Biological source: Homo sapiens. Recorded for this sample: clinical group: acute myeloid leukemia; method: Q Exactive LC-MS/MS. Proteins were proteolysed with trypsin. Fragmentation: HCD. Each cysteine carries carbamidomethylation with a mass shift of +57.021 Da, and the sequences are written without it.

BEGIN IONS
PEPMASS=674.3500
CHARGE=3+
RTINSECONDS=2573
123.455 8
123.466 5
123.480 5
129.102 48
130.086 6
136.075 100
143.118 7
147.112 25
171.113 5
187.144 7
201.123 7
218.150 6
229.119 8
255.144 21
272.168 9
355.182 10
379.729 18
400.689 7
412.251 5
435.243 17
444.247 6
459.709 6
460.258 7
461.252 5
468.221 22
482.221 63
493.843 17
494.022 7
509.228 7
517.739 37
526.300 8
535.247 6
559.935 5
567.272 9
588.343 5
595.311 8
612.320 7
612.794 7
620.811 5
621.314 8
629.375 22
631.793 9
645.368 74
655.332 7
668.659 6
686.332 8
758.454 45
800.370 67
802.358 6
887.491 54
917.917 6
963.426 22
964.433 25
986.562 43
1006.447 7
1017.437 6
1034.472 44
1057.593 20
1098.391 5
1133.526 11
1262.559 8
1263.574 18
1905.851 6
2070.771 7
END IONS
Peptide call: (+42.01)-KIENCNYAVELGKNKAK (good, 90%)
Monoisotopic mass: 2020.0412 Da; Protein match: Plastin-1 (PLS1, Q14651); Protein positions: 457-473; Observed mass: 2020.028 Da; Residues whose order the peaks leave open: I2-Y7, A8-E10, L11-K15
Explained peaks: y1-H2O = 129.102 | y1-NH3 = 130.086 | imm. Y = 136.075 | a1 = 143.118 | y1 = 147.112 | b1 = 171.113 | y2-NH3 = 201.123 | y2 = 218.150 | b4-H2O²⁺ = 255.144 | b8-H2O²⁺ = 509.228 | b7 = 964.433 | b8-H2O = 1017.437 | b10 = 1263.574